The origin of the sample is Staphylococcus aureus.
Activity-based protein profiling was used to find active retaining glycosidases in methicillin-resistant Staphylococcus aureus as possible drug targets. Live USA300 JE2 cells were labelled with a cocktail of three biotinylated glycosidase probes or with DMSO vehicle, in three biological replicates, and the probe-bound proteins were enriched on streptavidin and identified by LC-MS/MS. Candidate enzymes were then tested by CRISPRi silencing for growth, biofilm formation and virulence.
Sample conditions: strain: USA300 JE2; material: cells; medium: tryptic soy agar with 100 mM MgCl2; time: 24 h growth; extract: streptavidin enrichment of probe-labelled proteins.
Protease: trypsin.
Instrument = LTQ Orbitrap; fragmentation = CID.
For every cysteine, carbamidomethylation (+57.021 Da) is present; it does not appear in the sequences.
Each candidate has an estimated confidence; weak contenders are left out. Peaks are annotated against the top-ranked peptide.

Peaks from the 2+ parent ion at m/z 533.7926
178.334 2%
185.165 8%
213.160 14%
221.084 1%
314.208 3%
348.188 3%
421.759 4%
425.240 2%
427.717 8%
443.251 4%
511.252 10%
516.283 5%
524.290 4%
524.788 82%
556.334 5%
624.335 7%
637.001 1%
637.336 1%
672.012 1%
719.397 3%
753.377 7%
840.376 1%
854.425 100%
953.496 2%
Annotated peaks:
ion	m/z
y4	348.19
y5	511.25
y6	624.34
y7	753.38
y8	854.43
y8++	427.72
y9	953.50
b2	213.16
b3	314.21
b4	443.25
b5	556.33
b6	719.40
b4-H2O	425.24
a2	185.17
p-H2O++	524.79
Best match: IVTEIYGGSK [high]
Modified residues: none | Elemental formula: C48H79N11O16 | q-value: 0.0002 | From protein: Formate--tetrahydrofolate ligase (fhs, Q99TD2) | Position in protein: 450-459 | Protein's organism: Staphylococcus aureus | Measured neutral mass: 1065.571 Da | Order not fixed by the main ion series: G7-K10